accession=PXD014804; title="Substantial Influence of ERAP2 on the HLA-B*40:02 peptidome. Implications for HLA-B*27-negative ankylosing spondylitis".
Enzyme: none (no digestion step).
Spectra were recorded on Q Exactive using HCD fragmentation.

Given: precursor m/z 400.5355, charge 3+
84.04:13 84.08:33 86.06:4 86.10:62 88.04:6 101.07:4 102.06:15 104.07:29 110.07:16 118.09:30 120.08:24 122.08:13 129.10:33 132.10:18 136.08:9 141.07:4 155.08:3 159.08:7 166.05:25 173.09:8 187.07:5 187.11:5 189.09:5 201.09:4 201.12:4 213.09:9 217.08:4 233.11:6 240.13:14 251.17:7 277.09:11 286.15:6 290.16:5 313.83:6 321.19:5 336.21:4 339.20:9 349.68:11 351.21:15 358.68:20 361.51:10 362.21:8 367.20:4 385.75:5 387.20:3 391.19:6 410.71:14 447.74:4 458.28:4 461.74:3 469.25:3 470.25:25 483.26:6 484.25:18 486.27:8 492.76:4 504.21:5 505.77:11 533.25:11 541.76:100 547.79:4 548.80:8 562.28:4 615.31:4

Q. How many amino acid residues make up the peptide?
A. A total of 10 residues.

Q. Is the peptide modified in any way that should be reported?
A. No modification to report.

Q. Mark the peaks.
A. y1 = 118.09; y2 = 233.11; b2 = 286.15; b4²⁺ = 290.16; b6²⁺ = 367.20; b7²⁺ = 410.71; b8²⁺ = 484.25; b9²⁺ = 541.76; b4-NH3 = 562.28; b6-NH3²⁺ = 358.68; b9-NH3²⁺ = 533.25; int(PGSFD) = 504.21; E-H2O immonium = 84.04; D immonium = 88.04; E immonium = 102.06; H immonium = 110.07; F immonium = 120.08

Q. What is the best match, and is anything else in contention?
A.
1. RERHPGSFDV 99%

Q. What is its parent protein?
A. Small ribosomal subunit protein eS4, X isoform (RPS4X, P62701), residues 198 to 207 (shared; other genes: 1).